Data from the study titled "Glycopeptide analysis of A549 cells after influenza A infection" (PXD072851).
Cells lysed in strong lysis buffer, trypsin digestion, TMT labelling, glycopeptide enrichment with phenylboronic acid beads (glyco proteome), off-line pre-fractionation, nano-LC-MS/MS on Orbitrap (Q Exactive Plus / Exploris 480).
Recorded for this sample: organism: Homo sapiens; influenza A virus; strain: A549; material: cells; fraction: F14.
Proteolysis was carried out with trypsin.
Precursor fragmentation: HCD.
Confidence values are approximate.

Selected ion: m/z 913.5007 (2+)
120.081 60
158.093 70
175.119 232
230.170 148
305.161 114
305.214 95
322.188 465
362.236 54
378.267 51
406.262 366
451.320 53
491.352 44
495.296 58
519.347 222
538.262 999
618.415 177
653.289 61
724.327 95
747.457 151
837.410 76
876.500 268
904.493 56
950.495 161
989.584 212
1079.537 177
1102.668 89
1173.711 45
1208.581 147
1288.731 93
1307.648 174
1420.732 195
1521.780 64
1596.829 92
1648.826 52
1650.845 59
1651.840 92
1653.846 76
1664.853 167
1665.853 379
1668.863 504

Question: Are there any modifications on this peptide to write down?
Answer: Yep: a TMTpro tag on the N-terminus.

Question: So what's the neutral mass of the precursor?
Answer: M = (m/z − 1.00728) × 2 = 1824.987 Da.

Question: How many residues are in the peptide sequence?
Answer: 13 residues in total.

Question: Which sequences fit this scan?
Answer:
- (+304.21)-TIVEELLADSEFR (confidence 99%)

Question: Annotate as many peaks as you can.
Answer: 120.081: F immonium | 158.093: y1-NH3 | 175.119: y1 | 305.161: y2-NH3 | 305.214: intact tag | 322.188: y2 | 378.267: a1 | 406.262: b1 | 491.352: a2 | 519.347: b2 | 538.262: y4 | 618.415: b3 | 653.289: y5 | 724.327: y6 | 747.457: b4 | 837.410: y7 | 876.500: b5 | 904.493: parent-H2O(2+) | 950.495: y8 | 989.584: b6 | 1079.537: y9 | 1102.668: b7 | 1173.711: b8 | 1208.581: y10 | 1288.731: b9 | 1307.648: y11 | 1420.732: y12

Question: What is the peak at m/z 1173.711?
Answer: The signal at m/z 1173.711 corresponds to b8, namely the first 8 residues (TIVEELLA), charge 1+.